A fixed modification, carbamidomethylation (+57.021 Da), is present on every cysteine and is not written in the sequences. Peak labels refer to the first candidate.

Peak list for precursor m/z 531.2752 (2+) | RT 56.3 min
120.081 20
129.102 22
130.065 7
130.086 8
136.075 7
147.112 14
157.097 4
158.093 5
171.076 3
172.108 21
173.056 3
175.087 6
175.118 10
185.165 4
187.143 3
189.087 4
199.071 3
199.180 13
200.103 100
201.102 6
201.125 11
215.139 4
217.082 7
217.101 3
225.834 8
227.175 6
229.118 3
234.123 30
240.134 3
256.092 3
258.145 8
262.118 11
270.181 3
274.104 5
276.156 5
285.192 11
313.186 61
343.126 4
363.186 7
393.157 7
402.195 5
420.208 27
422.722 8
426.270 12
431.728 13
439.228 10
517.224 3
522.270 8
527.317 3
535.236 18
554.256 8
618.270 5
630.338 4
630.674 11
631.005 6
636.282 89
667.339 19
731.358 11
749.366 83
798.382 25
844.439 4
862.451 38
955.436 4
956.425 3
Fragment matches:
* 129.102 = y1-H2O
* 130.086 = y1-NH3
* 147.112 = y1
* 172.108 = a2
* 173.056 = int DG
* 187.143 = int LT-CO
* 189.087 = int TD-CO
* 199.071 = int TD-H2O
* 199.180 = int LL-CO
* 200.103 = b2
* 215.139 = int LT
* 217.082 = int TD
* 227.175 = int LL
* 256.092 = int TDG-H2O
* 258.145 = y2-H2O
* 274.104 = int TDG
* 276.156 = y2
* 285.192 = a3
* 313.186 = b3
* 363.186 = y3
* 402.195 = y4-H2O
* 420.208 = y4
* 422.722 = y8-H2O²⁺
* 426.270 = b4
* 431.728 = y8²⁺
* 517.224 = y5-H2O
* 522.270 = parent-H2O²⁺
* 527.317 = b5
* 535.236 = y5
* 618.270 = y6-H2O
* 636.282 = y6
* 731.358 = y7-H2O
* 749.366 = y7
* 844.439 = y8-H2O
* 862.451 = y8
Top candidate: [+43.0058]-GVLLTDGSEK
Estimated confidence: 85%
Alternative assignments: another sequence or form, 15%
Molecular formula: C44H76N12O18; Calculated mass: 1060.5401 Da; Bonds covered: 8 of 9; Protein match: SWI/SNF-related matrix-associated actin-dependent regulator of chromatin subfamily A member 4 (SMARCA4, P51532); Organism: Homo sapiens; Measured neutral mass: 1060.536 Da; Order not fixed by the main ion series: G1-V2

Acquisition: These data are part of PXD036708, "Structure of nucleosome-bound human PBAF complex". Organism of origin: Homo sapiens. Sample details: strain: Expi293F; material: purified recombinant PBAF complex bound to acetylated nucleosome; treatment: DSS cross-linking with ADP-BeF3. Peptides were produced with trypsin as the protease. The spectra come from Q Exactive, and fragmentation was by HCD.